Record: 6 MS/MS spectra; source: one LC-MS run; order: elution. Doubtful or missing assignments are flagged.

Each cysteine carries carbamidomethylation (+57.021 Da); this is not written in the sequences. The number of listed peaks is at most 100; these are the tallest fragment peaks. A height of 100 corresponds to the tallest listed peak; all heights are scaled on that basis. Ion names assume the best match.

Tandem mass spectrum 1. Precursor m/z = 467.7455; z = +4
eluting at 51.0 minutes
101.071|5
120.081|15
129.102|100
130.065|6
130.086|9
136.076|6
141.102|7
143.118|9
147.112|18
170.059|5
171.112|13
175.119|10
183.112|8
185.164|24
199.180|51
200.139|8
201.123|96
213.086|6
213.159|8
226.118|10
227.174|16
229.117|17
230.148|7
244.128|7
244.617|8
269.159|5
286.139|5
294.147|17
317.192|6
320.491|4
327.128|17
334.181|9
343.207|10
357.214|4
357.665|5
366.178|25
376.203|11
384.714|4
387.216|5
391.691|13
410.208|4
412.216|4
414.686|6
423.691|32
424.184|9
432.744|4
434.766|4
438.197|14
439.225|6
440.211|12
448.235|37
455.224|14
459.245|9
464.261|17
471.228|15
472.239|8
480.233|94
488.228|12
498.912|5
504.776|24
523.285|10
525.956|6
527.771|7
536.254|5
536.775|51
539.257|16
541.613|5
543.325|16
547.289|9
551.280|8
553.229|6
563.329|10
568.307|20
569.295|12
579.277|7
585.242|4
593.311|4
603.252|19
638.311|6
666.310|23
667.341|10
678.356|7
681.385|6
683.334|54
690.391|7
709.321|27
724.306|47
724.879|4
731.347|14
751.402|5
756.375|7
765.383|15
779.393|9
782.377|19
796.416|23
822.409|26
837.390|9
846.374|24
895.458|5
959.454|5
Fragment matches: 129.102 -> y1-H2O, 130.086 -> y1-NH3, 147.112 -> y1, 199.180 -> int(LL-CO), 201.123 -> a2, 213.086 -> int(PD), 227.174 -> int(LL), 229.117 -> b2, 230.148 -> y2-CH4SO, 244.128 -> int(DK), 244.617 -> y4++, 294.147 -> y2, 320.491 -> y8+++, 327.128 -> int(PDN), 334.181 -> y6-CH4SO++, 357.214 -> b3, 357.665 -> y6-NH3++, 366.178 -> y6++, 391.691 -> y7-CH4SO++, 414.686 -> y7-H2O++, 423.691 -> y7++, 440.211 -> int(PDNL), 448.235 -> y8-CH4SO++, 455.224 -> int(KPDN), 471.228 -> y8-H2O++, 472.239 -> y12+++, 480.233 -> y8++, 488.228 -> y4, 504.776 -> y9-CH4SO++, 527.771 -> y9-H2O++, 536.775 -> y9++, 539.257 -> y5-CH4SO, 547.289 -> y14+++, 551.280 -> b5-H2O, 569.295 -> b5, 585.242 -> y5-H2O, 593.311 -> y10++, 603.252 -> y5, 666.310 -> b6-NH3, 683.334 -> b6, 731.347 -> y6, 756.375 -> y13++, 779.393 -> b7-NH3, 782.377 -> y7-CH4SO, 796.416 -> b7, 846.374 -> y7, 895.458 -> y8-CH4SO, 959.454 -> y8
Peptide candidates:
  DIKPDNLLLDKDGHM(+15.99)K | confident, 99%
Error: +1.0 ppm
Cleavages seen: 13 of 15
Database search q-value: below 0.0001
Residues whose order the peaks leave open: D1-I2, G13-H14

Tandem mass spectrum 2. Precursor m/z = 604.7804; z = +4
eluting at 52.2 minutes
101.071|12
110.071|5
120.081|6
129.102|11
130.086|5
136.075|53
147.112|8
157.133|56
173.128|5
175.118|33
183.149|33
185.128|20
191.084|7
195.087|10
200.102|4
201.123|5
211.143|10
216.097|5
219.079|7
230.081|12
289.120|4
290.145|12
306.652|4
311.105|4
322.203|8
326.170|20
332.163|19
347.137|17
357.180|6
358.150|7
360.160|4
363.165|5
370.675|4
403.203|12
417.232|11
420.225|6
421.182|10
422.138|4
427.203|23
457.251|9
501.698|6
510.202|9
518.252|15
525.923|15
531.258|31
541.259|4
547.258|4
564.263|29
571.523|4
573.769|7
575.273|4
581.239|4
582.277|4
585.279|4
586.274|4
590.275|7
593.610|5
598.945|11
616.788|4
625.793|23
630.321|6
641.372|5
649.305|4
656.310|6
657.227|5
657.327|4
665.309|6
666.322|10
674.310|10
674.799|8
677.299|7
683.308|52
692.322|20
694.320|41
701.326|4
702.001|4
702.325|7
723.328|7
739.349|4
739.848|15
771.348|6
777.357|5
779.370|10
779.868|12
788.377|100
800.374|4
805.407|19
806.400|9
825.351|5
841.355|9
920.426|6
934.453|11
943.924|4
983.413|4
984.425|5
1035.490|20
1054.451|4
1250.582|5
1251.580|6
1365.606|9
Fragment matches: 101.071 -> immonium Q, 110.071 -> immonium H, 136.075 -> immonium Y, 157.133 -> a2, 175.118 -> y1, 183.149 -> int(PL-CO), 185.128 -> b2, 191.084 -> int(M(+15.99)A-CO), 200.102 -> int(AQ), 211.143 -> int(PL), 216.097 -> int(SQ), 219.079 -> int(M(+15.99)A), 290.145 -> y2, 311.105 -> int(YM(+15.99)), 326.170 -> int(PLD), 332.163 -> b3, 347.137 -> int(M(+15.99)AQ), 363.165 -> int(AQY), 403.203 -> b4, 427.203 -> y3, 510.202 -> int(M(+15.99)AQY), 518.252 -> y8++, 525.923 -> y13+++, 531.258 -> b5, 541.259 -> int(PLDSQ), 564.263 -> y4, 573.769 -> y9-NH3++, 582.277 -> y9++, 616.788 -> y10-H2O++, 625.793 -> y10++, 630.321 -> b6-CH4SO, 666.322 -> a6, 674.310 -> y5-H2O, 674.799 -> y11-NH3++, 677.299 -> b6-NH3, 683.308 -> y11++, 692.322 -> y5, 694.320 -> b6, 739.848 -> y12++, 777.357 -> b7-CH4SO, 779.370 -> y13-H2O++, 779.868 -> y13-NH3++, 788.377 -> y13++, 805.407 -> y6, 841.355 -> b7, 934.453 -> y7, 1035.490 -> y8, 1250.582 -> y10, 1251.580 -> y10 13C, 1365.606 -> y11
Peptide candidates:
  AIM(+15.99)AQYM(+15.99)PLDSQTEIQHHDR | confident, 99%
Error: -0.9 ppm
Cleavages seen: 18 of 19
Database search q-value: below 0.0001
Residues whose order the peaks leave open: A1-I2

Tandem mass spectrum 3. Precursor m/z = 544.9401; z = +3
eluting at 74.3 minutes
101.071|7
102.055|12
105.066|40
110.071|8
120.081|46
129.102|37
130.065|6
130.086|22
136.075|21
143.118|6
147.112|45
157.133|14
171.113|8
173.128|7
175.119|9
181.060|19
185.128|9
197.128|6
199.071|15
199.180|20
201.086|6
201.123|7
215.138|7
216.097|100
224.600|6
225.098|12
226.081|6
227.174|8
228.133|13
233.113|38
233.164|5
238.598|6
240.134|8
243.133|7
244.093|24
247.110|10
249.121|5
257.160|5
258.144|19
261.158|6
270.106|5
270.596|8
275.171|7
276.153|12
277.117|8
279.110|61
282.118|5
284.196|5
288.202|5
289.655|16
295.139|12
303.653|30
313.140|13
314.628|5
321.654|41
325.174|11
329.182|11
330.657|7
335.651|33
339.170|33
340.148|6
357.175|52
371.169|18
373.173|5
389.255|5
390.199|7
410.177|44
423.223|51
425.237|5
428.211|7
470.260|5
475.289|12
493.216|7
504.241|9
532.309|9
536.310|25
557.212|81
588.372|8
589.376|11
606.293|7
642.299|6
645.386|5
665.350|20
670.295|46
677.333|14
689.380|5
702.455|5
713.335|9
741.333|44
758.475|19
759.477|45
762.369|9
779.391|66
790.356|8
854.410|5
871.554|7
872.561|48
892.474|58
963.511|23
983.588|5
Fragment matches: 101.071 -> immonium Q, 102.055 -> immonium E, 110.071 -> immonium H, 120.081 -> immonium F, 129.102 -> y1-H2O, 130.086 -> y1-NH3, 147.112 -> y1, 157.133 -> int(LA-CO), 185.128 -> int(LA), 215.138 -> int(EI-CO), 216.097 -> int(NE-CO), 225.098 -> b2, 226.081 -> int(NE-H2O), 228.133 -> int(IN), 233.164 -> int(IF-CO), 243.133 -> int(EI), 244.093 -> int(NE), 249.121 -> int(FE-CO), 258.144 -> y2-H2O, 261.158 -> int(IF), 270.106 -> b5-H2O++, 270.596 -> b5-NH3++, 276.153 -> y2, 277.117 -> int(FE), 279.110 -> b5++, 282.118 -> b3, 335.651 -> b6++, 357.175 -> int(INE), 371.169 -> b7++, 390.199 -> y6++, 410.177 -> b4, 423.223 -> y3, 428.211 -> int(AINE), 470.260 -> int(INEI), 493.216 -> b5-CH4SO, 504.241 -> int(NEIF), 536.310 -> y4, 557.212 -> b5, 606.293 -> b6-CH4SO, 642.299 -> a6, 665.350 -> y5, 670.295 -> b6, 677.333 -> b7-CH4SO, 713.335 -> a7, 741.333 -> b7, 762.369 -> y6-NH3, 779.391 -> y6, 854.410 -> b8, 892.474 -> y7, 963.511 -> y8
Peptide candidates:
  SHGQM(+15.99)LAINEIFEK | confident, 99%
Error: +0.4 ppm
Cleavages seen: 12 of 13
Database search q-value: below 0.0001
Residues whose order the peaks leave open: S1-H2

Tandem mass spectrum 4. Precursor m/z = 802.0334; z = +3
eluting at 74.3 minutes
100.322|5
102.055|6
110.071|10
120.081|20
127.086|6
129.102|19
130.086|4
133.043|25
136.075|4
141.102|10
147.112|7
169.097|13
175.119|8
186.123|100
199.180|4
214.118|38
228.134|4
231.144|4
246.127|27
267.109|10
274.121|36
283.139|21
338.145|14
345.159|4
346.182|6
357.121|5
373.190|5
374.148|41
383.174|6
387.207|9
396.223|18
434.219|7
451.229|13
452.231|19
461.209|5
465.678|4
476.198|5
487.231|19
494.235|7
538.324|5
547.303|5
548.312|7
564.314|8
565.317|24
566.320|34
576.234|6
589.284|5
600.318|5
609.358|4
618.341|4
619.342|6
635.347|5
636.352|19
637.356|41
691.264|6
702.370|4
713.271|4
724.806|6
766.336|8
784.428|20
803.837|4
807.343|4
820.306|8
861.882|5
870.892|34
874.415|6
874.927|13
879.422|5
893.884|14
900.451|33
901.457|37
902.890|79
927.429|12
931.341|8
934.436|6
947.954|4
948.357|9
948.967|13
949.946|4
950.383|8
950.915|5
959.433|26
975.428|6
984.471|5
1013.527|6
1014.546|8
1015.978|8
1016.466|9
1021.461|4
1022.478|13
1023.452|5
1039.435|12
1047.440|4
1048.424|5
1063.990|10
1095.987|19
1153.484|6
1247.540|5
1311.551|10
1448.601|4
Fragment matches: 110.071 -> immonium H, 129.102 -> y1-H2O, 130.086 -> y1-NH3, 133.043 -> immonium C(cam), 147.112 -> y1, 186.123 -> a2, 214.118 -> b2, 283.139 -> int(NPA), 357.121 -> b3-NH3, 373.190 -> int(VCI), 374.148 -> b3, 387.207 -> int(CII), 487.231 -> b4, 494.235 -> int(PTSAH), 600.318 -> b5, 713.271 -> y6, 724.806 -> y14++, 803.837 -> y16++, 807.343 -> y8-CH4SO, 870.892 -> y18-CH4SO++, 893.884 -> y18-H2O++, 902.890 -> y18++, 927.429 -> y19-CH4SO++, 950.915 -> y19-NH3++, 959.433 -> y19++, 1015.978 -> y20++, 1039.435 -> y10, 1063.990 -> y21-CH4SO++, 1095.987 -> y21++, 1153.484 -> y11, 1247.540 -> y13-CH4SO, 1311.551 -> y13, 1448.601 -> y14
Peptide candidates:
  NVCIIPTSAHGTNPASAAM(+15.99)CGMK | leaning, 70%
  NVCIIPTSAHGTNPASAAMCGM(+15.99)K | doubtful, 25%

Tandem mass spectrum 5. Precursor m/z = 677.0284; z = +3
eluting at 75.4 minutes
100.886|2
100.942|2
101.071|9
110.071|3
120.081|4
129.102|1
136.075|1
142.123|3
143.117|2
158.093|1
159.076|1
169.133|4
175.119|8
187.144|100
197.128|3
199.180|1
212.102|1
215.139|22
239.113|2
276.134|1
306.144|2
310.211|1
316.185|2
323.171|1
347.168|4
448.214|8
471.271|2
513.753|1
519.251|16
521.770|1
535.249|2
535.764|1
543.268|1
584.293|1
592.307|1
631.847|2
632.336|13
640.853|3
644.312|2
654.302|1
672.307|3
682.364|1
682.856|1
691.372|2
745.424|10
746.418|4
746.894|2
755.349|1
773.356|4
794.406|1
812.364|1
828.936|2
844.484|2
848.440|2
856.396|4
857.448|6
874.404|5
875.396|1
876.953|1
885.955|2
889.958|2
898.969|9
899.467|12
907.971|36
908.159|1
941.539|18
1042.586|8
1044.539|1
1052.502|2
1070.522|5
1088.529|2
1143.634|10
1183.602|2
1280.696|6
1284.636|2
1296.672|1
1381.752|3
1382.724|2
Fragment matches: 101.071 -> immonium Q, 110.071 -> immonium H, 120.081 -> immonium F, 158.093 -> y1-NH3, 159.076 -> int(TG), 175.119 -> y1, 187.144 -> a2, 197.128 -> b2-H2O, 215.139 -> b2, 239.113 -> int(TH), 276.134 -> int(FQ), 306.144 -> int(TGF), 310.211 -> int(PVL), 316.185 -> b3, 347.168 -> y3, 448.214 -> y4, 471.271 -> y9++, 519.251 -> y5, 535.764 -> b10-H2O++, 584.293 -> b11-H2O++, 631.847 -> y12-H2O++, 632.336 -> y6, 640.853 -> y12++, 682.364 -> y13-H2O++, 682.856 -> y13-NH3++, 691.372 -> y13++, 745.424 -> y7, 746.894 -> y14-NH3++, 828.936 -> y15++, 844.484 -> y8, 848.440 -> y16-H2O++, 857.448 -> y16++, 898.969 -> y17-H2O++, 899.467 -> y17-NH3++, 907.971 -> y17++, 941.539 -> y9, 1042.586 -> y10, 1070.522 -> b10-H2O, 1088.529 -> b10, 1143.634 -> y11, 1280.696 -> y12, 1381.752 -> y13
Peptide candidates:
  TITGFQTHTTPVLLATGDR | confident, 99%
Error: -0.3 ppm
Cleavages seen: 15 of 18
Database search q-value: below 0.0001
Residues whose order the peaks leave open: T1-I2, F5-Q6, G17-D18

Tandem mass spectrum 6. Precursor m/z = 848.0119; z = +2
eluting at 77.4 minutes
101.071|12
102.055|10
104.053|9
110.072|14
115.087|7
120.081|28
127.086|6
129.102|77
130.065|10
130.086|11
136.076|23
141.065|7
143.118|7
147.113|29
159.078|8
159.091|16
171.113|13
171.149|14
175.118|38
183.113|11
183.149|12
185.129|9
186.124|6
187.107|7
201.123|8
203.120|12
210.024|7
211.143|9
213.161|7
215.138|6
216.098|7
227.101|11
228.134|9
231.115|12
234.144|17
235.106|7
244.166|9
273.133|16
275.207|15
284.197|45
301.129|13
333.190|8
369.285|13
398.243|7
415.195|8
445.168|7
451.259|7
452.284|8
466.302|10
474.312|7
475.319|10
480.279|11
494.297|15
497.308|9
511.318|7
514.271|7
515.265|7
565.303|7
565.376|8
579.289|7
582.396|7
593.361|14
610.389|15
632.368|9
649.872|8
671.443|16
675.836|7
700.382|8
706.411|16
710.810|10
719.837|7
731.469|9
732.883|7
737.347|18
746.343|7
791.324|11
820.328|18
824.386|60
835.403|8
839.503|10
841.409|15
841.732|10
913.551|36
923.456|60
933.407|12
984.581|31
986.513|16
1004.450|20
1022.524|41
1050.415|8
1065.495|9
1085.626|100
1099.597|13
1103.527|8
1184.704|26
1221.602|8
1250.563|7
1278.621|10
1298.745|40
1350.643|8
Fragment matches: 129.102 -> y1-H2O, 130.086 -> y1-NH3, 143.118 -> a2, 147.113 -> y1, 171.113 -> b2, 275.207 -> y2, 284.197 -> b3, 475.319 -> y4, 494.297 -> b5-NH3, 511.318 -> b5, 582.396 -> a6, 593.361 -> b6-NH3, 610.389 -> b6, 649.872 -> y13++, 671.443 -> y6, 706.411 -> y14++, 839.503 -> b9, 913.551 -> y9, 984.581 -> y10, 1085.626 -> y11, 1184.704 -> y12, 1298.745 -> y13
Peptide candidates:
  LGLLNVTAGANPVSIKK | confident, 99%
Error: +0.1 ppm
Cleavages seen: 12 of 16
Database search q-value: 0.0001
Residues whose order the peaks leave open: L1-G2, A10-N11, P12-V13, S14-I15

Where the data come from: Taxon: Marchantia polymorpha. Experimental condition: run type: fraction series; material: thallus with rhizoids; pooled conditions: Tak-1, Tak-2, Mpfer-1, Mpmri-1; extract: strong cation exchange fractionation; fraction: SCX fraction 8. For digestion, trypsin was used. Measured on Q Exactive Plus (HCD).